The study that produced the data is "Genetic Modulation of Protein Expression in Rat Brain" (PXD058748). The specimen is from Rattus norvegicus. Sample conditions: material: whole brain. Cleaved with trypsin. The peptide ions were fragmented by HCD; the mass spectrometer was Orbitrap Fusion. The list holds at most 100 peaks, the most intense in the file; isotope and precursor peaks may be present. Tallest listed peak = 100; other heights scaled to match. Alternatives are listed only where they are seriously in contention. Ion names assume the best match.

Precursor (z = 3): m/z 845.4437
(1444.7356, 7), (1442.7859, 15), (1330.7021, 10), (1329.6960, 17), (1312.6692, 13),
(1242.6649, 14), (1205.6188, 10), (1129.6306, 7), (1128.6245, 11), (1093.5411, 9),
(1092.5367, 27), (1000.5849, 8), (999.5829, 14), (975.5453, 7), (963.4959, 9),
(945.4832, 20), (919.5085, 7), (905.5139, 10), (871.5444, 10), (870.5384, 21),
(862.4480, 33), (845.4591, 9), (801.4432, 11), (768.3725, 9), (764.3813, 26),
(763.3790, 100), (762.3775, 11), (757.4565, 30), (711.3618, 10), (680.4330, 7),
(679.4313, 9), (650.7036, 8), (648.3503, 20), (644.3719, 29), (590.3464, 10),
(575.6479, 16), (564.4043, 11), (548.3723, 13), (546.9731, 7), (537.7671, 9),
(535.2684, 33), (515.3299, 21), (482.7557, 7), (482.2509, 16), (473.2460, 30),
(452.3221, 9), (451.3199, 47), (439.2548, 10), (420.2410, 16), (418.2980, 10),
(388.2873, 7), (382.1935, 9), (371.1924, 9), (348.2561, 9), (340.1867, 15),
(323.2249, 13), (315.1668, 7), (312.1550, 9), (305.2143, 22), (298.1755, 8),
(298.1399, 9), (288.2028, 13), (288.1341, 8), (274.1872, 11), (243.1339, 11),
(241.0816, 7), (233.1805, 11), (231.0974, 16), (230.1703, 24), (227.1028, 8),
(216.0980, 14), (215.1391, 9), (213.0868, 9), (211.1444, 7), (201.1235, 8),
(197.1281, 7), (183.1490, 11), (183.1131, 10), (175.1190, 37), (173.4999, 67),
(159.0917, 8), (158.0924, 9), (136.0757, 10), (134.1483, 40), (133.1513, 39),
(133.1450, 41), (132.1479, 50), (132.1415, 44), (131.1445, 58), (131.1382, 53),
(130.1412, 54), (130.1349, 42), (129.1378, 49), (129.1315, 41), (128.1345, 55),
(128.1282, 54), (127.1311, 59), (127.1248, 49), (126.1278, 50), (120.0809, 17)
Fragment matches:
| m/z | ion |
|---|---|
| 175.1190 | y1 |
| 274.1872 | y2 |
| 515.3299 | y4 |
| 644.3719 | y5 |
| 757.4565 | y6 |
| 870.5384 | y7 |
| 999.5829 | y8 |
| 1128.6245 | y9 |
| 1242.6649 | y10 |
| 1329.6960 | y11 |
| 1442.7859 | y12 |
| 420.2410 | b1 |
| 535.2684 | b2 |
| 648.3503 | b3 |
| 763.3790 | b4 |
| 862.4480 | b5 |
| 963.4959 | b6 |
| 1092.5367 | b7 |
| 1205.6188 | b8 |
| 158.0924 | y1-NH3 |
| 1312.6692 | y11-NH3 |
| 945.4832 | b6-H2O |
| 315.1668 | internal LSN |
| 371.1924 | internal LEQ |
| 305.2143 | whole tag |
| 126.1278 | tag reporter |
| 127.1248 | tag reporter |
| 127.1311 | tag reporter |
| 128.1282 | tag reporter |
| 128.1345 | tag reporter |
| 129.1315 | tag reporter |
| 129.1378 | tag reporter |
| 130.1349 | tag reporter |
| 130.1412 | tag reporter |
| 131.1382 | tag reporter |
| 131.1445 | tag reporter |
| 132.1415 | tag reporter |
| 132.1479 | tag reporter |
| 133.1450 | tag reporter |
| 133.1513 | tag reporter |
| 134.1483 | tag reporter |
| 764.3813 | b4 M+1 |
| 871.5444 | y7 M+1 |
| 1000.5849 | y8 M+1 |
| 1093.5411 | b7 M+1 |
| 1129.6306 | y9 M+1 |
| 1330.7021 | y11 M+1 |
ID: [TMTpro]-DDLDVTELSNEELLEQLVR
Reliability: 0.99
PTMs: a TMTpro tag on the N-terminus
Calculated mass: 2533.3084 Da
Precursor error: +0.4 ppm
Bonds covered: 17 of 18
Source protein: Lamina-associated polypeptide 2, isoform beta (Tmpo, Q62733)
Residues: 107-125
Neutral mass: 2533.309 Da